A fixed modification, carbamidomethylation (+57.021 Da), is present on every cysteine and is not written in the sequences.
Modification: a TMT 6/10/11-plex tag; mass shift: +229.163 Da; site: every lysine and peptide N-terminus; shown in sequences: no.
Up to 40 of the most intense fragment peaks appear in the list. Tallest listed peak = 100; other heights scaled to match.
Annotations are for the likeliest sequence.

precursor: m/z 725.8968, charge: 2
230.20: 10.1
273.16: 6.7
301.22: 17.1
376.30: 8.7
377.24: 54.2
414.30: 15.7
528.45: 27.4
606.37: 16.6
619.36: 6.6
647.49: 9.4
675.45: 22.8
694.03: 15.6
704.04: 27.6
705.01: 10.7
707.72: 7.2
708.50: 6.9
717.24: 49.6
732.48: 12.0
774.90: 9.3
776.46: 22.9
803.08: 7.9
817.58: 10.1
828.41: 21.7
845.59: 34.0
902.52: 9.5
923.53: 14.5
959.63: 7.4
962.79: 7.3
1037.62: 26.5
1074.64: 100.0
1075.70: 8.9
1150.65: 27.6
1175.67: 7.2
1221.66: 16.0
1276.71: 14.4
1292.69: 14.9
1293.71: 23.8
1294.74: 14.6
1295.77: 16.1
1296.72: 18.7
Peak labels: 377.24 [y3] | 606.37 [y6] | 776.46 [y8] | 923.53 [y9] | 1037.62 [y10] | 1150.65 [y11] | 301.22 [b1] | 414.30 [b2] | 528.45 [b3] | 675.45 [b4] | 732.48 [b5] | 845.59 [b6] | 902.52 [b7] | 959.63 [b8] | 1074.64 [b9] | 1175.67 [b10] | 1276.71 [b11] | 273.16 [a1] | 647.49 [a4] | 817.58 [a6] | 717.24 [prec-18^2] | 1075.70 [b9 M+1]
Match: ALNFGIGGDTTR
P(correct): 99%
PTMs: only the fixed ones | Molecular formula: C60[13C]4H104N17[15N]O20 | Mass error: +0.8 ppm | Measured neutral mass: 1449.779 Da

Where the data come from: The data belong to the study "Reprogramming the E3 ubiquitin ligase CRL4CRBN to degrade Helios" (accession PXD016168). Organism of origin: Homo sapiens. Recorded for this sample: run type: fraction series; strain: Jurkat; material: cells; health: T-cell acute lymphoblastic leukemia cell line; time: 4 hours; tmt channels: vehicle (DMSO) x3, ALV1 1 µM, ALV2 1 µM; fraction: 14. Protein cleavage by trypsin. Instrument: Orbitrap Fusion Lumos (fragmentation by CID). Fragment m/z values are accurate only to about 0.5.